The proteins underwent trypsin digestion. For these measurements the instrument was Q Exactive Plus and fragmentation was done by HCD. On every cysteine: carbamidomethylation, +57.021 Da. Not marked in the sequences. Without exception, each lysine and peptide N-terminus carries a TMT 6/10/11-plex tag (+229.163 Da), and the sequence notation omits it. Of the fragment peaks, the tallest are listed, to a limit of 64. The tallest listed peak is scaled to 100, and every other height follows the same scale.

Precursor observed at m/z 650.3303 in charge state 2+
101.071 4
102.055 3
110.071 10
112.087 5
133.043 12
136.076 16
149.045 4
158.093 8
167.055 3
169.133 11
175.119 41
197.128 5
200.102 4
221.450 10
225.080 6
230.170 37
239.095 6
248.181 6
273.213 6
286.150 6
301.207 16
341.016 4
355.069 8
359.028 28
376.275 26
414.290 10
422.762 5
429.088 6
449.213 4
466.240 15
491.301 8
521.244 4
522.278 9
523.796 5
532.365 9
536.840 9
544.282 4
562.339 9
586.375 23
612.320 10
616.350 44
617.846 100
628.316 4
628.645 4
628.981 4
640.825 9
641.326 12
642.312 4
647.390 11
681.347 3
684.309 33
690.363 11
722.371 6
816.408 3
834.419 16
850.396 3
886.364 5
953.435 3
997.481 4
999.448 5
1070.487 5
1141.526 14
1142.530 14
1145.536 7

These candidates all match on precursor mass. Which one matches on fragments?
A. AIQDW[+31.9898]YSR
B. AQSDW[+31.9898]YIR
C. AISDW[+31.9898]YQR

It's C: AISDW[+31.9898]YQR. The b and y ion matches total 5 for A, 3 for B and 10 for C.

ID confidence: 90%
Fragment assignments: 101.071 imm. Q; 112.087 imm. R-NH3; 136.076 imm. Y; 158.093 y1-NH3; 175.119 y1; 230.170 intact tag; 273.213 a1; 286.150 y2-NH3; 301.207 b1; 414.290 b2; 449.213 y3-NH3; 466.240 y3; 616.350 b4; 641.326 precursor-H2O^2+; 684.309 y4; 816.408 b5-H2O; 834.419 b5; 886.364 y6; 997.481 b6; 999.448 y7